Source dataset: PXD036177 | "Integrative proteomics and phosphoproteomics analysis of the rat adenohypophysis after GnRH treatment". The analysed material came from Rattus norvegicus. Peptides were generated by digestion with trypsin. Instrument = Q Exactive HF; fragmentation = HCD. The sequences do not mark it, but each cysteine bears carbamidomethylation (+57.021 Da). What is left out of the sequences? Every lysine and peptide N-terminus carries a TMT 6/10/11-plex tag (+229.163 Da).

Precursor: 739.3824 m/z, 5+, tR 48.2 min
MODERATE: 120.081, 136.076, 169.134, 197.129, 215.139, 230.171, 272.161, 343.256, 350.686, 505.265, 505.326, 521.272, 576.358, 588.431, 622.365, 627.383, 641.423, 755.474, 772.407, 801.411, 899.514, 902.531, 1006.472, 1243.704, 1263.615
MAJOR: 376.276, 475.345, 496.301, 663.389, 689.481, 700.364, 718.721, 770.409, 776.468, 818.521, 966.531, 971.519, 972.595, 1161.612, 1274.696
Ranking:
  GAM[Oxidation]PPAPVPPGTPAPPGPAAMMPDGTLGLTPPTTER (low, 60%)
  anything else (low, 40%)
Precursor neutral mass: 3691.876 Da
Fragment ions: 230.171 = whole tag, 272.161 = int(GTL), 350.686 = y6++, 505.265 = b3+, 521.272 = int(PPGTPA), 700.364 = y6+, 770.409 = b6+, 801.411 = y7+, 902.531 = b8-CH4SO+, 966.531 = b8+, 971.519 = y9+